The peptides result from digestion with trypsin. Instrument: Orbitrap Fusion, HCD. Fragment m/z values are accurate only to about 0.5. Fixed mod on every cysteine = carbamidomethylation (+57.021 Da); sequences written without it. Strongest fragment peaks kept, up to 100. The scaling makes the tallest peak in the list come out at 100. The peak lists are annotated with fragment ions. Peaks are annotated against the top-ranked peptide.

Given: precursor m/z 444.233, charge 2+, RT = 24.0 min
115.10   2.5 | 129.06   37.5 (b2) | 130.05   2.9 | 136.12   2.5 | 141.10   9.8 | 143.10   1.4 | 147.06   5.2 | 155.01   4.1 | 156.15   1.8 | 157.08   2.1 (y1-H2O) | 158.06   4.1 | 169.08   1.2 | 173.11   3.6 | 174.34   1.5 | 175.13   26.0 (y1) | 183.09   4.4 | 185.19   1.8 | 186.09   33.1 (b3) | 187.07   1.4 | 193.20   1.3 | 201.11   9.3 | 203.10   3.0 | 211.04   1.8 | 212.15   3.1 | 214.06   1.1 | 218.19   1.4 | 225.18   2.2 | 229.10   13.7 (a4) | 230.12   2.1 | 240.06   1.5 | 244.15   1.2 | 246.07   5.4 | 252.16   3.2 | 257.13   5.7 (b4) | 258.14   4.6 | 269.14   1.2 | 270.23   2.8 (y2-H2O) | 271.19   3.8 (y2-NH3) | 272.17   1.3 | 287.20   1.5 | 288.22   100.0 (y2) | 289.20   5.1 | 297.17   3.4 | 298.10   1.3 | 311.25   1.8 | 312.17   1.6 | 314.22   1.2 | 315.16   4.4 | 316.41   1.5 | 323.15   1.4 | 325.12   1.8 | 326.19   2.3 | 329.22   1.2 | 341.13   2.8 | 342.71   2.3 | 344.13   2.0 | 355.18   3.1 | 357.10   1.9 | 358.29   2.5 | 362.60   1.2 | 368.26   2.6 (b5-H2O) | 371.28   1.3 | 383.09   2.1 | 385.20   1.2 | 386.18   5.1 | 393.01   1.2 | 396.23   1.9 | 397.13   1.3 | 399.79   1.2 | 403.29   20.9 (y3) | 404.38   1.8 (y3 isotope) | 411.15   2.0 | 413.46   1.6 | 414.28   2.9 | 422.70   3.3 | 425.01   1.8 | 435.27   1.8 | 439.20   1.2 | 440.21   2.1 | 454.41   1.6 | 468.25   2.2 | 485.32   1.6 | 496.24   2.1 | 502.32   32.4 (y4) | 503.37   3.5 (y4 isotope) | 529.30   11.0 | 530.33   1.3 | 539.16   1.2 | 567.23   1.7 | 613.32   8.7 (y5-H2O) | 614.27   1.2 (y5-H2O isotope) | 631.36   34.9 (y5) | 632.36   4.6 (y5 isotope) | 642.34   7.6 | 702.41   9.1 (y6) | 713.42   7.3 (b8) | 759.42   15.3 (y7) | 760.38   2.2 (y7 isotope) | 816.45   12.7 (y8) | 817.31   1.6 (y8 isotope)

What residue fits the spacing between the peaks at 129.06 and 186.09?
A gap of 57.03 fits glycine (G), residue mass 57.02.

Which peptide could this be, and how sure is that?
{"AGGAEVDIR": "very high, 99%"}

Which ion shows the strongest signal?
The peak at m/z 288.22 is assigned to y2, which represents the last 2 residues (IR), charge 1+.

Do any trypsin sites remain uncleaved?
Zero missed sites.

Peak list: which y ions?
y1, y2, y3, y4, y5, y6, y7 and y8.

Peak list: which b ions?
b2, b3, b4 and b8.